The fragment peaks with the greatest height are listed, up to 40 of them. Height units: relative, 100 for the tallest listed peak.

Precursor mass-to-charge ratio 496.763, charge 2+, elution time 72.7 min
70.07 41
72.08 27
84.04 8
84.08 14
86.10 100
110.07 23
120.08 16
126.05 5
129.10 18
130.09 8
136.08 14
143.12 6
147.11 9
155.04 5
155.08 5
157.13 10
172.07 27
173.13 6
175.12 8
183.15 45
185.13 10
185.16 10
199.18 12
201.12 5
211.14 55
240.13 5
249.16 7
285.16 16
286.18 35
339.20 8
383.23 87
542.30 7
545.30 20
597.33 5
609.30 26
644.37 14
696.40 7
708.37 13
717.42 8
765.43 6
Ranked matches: {"GNLVSM(ox)LSR": "99%"}
Molecular formula: C40H73N13O14S; Monoisotopic mass: 991.5121 Da; Share of listed intensity explained: 34%; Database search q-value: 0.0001; Precursor neutral mass: 991.511 Da; Residues whose order the peaks leave open: G1-N2, S5-S8
Peak assignments: Imm-L/I at 86.10, b2 at 172.07, Imm-V at 72.08, y5 at 609.30, y5-CH4SO at 545.30, b3 at 285.16, y6-CH4SO at 644.37, y6 at 708.37, y1 at 175.12, b2-NH3 at 155.04

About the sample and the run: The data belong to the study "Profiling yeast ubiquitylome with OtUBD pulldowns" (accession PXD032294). Sample source (organism): Saccharomyces cerevisiae. Recorded for this sample: material: whole cell lysate, affinity pulldown eluate; medium: YPD; time: mid-exponential phase. Enzyme used for proteolysis: trypsin. Note that the instrument was Q Exactive.